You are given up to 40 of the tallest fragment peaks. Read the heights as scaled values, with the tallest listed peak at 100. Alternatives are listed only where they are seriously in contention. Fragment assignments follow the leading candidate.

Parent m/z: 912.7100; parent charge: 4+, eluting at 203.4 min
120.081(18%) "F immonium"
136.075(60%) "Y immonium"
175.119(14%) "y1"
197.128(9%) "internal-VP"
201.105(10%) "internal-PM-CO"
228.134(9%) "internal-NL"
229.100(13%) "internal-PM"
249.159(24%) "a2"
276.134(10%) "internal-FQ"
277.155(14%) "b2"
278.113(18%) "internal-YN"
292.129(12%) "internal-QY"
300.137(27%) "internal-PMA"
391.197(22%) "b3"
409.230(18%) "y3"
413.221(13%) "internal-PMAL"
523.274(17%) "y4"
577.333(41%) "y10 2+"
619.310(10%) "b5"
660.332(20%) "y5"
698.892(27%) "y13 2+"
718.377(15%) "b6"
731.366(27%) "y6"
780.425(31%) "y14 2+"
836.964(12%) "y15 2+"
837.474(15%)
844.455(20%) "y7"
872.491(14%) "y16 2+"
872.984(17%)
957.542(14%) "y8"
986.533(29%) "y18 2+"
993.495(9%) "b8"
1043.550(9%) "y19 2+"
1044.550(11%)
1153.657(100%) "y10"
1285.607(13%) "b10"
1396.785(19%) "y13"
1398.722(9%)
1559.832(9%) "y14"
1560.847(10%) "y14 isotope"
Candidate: LYNLDVFQYELYNPMALYGSVPVLLAHNPHR at M+1 - 0.40; else LYNLDVFQYELYN[+0.9840]PMALYGSVPVLLAHNPHR - 0.25; else LYNLDVFQ[+0.9840]YELYNPMALYGSVPVLLAHNPHR - 0.25
Protein: Neutral alpha-glucosidase AB (GANAB, Q14697)
Protein's organism: Homo sapiens

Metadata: The sample material stems from Homo sapiens. Conditions of this sample: run type: fraction series; strain: HEK293; material: cells; dose: 250 µg peptide; fraction: 06. Protease used: trypsin. For these spectra the fragmentation method was HCD.